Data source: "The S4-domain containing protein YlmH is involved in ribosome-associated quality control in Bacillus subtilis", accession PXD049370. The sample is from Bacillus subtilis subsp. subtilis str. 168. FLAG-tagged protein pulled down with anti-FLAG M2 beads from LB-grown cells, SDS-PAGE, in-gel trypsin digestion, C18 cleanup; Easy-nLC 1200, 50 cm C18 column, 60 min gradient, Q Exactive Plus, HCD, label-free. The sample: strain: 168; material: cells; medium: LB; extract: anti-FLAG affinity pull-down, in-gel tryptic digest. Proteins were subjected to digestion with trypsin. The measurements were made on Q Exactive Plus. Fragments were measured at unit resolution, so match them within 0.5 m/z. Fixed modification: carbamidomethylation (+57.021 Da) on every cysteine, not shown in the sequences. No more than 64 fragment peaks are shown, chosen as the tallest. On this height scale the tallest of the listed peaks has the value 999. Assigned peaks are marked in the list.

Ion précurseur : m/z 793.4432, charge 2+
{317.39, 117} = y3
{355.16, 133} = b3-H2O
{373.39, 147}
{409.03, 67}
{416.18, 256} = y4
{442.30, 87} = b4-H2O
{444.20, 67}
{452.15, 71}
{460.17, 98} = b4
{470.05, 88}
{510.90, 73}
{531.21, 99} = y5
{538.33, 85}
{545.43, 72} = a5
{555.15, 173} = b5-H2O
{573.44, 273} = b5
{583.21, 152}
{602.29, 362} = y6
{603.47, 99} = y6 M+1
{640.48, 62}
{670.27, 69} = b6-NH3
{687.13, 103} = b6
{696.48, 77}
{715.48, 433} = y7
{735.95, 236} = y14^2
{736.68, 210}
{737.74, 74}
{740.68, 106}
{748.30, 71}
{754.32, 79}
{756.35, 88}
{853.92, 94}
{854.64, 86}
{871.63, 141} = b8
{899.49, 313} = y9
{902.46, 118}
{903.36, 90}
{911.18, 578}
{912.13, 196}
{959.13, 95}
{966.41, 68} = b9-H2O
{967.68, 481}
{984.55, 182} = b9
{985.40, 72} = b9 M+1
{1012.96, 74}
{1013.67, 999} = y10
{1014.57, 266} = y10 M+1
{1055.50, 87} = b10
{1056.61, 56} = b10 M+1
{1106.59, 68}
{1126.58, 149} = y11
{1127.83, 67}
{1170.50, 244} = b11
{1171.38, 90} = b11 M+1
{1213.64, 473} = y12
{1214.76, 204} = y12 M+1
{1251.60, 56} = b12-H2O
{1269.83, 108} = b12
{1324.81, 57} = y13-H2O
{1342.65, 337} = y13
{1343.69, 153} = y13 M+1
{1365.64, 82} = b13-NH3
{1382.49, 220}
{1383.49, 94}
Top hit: DKESINIAIADVIGK (99%)
Mods: none | Molecular formula: C69H120N18O24 | Mass error: -0.3 ppm | Matched intensity: 64% | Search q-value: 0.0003 | Species: Bacillus subtilis | Residues the ladder does not order: I7-A8, I13-K15